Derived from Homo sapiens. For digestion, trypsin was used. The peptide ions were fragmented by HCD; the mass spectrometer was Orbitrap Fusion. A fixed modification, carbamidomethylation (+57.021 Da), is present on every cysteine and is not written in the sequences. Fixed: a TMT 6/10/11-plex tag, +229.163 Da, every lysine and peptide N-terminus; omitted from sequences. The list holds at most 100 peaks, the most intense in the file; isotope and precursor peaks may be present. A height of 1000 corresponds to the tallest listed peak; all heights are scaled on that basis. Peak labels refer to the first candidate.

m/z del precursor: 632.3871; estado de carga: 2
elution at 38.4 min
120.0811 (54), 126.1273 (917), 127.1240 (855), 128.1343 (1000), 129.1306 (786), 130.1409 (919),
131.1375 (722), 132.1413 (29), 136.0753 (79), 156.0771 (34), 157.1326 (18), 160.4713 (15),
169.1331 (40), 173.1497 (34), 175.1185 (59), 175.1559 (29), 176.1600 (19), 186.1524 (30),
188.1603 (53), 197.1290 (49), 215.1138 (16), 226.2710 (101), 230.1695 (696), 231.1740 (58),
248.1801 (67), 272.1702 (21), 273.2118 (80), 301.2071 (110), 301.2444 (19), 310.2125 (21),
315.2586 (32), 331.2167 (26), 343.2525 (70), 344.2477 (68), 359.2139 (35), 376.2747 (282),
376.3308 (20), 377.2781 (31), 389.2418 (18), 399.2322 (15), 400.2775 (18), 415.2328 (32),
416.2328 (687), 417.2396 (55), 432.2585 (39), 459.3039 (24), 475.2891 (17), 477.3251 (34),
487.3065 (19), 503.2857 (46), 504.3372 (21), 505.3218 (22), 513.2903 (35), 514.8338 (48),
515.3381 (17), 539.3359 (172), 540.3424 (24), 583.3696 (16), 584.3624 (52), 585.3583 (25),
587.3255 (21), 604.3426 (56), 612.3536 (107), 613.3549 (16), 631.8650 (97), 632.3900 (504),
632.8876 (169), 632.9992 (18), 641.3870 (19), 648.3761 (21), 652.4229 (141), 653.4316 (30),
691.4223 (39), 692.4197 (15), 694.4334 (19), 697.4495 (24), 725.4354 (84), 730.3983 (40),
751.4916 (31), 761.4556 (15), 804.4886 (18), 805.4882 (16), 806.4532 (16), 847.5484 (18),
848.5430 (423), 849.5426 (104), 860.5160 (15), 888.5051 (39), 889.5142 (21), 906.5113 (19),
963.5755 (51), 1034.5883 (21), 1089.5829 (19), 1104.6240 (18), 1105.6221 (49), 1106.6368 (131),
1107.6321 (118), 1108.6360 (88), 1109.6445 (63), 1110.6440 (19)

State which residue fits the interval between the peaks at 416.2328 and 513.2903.
The gap equals 97.0575 and corresponds to proline (P), which has a residue mass of 97.0528.

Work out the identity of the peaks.
tag reporter 128.1343; tag reporter 130.1409; tag reporter 126.1273; tag reporter 127.1240; tag reporter 129.1306; tag reporter 131.1375; tag ion 230.1695; b2 416.2328; p++ 632.3900; y5 848.5430; y1 376.2747; y2 539.3359; p++ iso1 632.8876; y3 652.4229; b1 301.2071; b4 612.3536; y5 iso1 849.5426; b5 725.4354; a1 273.2118; Imm-Y 136.0753; tag ion iso1 231.1740; b2 iso1 417.2396; a4 584.3624; y6 963.5755; int. PV 197.1290; int. PV-CO 169.1331; b6 888.5051; b3 513.2903; y1 iso1 377.2781; y4 751.4916; y3 iso1 653.4316; tag reporter iso1 132.1413; y2 iso1 540.3424; int. PVL 310.2125; b6 iso1 889.5142; b4 iso1 613.3549

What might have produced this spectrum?
ADPVLYK (prob. 0.99)

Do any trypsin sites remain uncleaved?
Count: 0.

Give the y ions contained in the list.
y1, y2, y3, y4, y5 and y6.

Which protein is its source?
Exostosin-2 (EXT2, Q93063), residues 696 to 702.